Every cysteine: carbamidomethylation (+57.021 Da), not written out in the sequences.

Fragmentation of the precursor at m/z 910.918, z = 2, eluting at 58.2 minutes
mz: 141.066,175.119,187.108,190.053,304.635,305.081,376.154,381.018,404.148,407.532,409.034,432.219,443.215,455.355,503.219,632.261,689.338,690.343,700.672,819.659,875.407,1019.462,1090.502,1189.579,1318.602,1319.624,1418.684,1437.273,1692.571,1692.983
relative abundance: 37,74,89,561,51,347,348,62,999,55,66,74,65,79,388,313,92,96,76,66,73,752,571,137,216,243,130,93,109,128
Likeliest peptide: (ac)-M(ox)DVVEVAGSWWAQER
Posterior probability: 99%
Mods: acetylation on the N-terminus and oxidation on M1
Molecular formula: C80H117N21O26S
Share of listed intensity explained: 78%
Observed mass: 1819.821 Da
Order not fixed by the main ion series: G8-S9, Q13-E14
Fragment assignments: [(175.12, "y1"), (190.05, "b1"), (305.08, "b2"), (376.15, "a3"), (404.15, "b3"), (432.22, "y3"), (443.22, "int. DVVE"), (503.22, "b4"), (632.26, "b5"), (689.34, "y5"), (875.41, "y6"), (1019.46, "y8"), (1090.50, "y9"), (1189.58, "y10"), (1318.60, "b11")]

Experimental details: Sample species: Homo sapiens. Enzyme used for proteolysis: trypsin. Fragmented by HCD.